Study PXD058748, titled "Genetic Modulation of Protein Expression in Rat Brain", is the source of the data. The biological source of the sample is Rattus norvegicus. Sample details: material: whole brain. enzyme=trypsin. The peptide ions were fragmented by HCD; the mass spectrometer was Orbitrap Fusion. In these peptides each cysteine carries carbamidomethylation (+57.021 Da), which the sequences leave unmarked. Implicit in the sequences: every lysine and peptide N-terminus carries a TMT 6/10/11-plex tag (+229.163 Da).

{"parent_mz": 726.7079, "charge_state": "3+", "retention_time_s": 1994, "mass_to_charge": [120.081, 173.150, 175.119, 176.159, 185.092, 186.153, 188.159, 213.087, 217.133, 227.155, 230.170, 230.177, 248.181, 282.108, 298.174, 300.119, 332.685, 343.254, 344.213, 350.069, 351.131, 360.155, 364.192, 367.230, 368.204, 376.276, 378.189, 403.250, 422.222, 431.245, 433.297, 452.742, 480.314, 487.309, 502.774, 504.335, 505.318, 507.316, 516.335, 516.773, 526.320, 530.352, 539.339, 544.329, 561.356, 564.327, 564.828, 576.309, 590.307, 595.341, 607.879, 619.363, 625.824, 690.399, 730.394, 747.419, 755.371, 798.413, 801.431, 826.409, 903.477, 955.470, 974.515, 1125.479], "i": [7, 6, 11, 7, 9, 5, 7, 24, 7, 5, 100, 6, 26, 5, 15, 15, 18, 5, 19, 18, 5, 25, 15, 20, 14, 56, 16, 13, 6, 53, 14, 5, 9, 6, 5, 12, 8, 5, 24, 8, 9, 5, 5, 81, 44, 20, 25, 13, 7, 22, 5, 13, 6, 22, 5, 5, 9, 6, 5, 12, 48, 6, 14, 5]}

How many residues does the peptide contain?
The peptide is 16 residues long.

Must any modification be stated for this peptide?
No, none to report.

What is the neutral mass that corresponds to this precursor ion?
Mass (neutral) 2177.102 Da, computed as (m/z − 1.00728) × 3.

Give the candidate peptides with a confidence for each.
{"NSLPFDAPDSSQEGQK": "high"}

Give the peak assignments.
120.081: Imm-F, 185.092: internal PD-CO, 213.087: internal PD, 230.170: intact tag, 282.108: internal PDS-H2O, 298.174: internal SLP, 300.119: internal PDS, 344.213: b(1), 360.155: internal PFD, 376.276: y(1), 403.250: a(2), 431.245: b(2), 487.309: y(2)-NH3, 504.335: y(2), 516.335: a(3), 526.320: b(3)-H2O, 544.329: b(3), 561.356: y(3), 690.399: y(4), 801.431: y(5)-NH3, 903.477: b(6), 974.515: b(7)

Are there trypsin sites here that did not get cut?
Zero missed sites.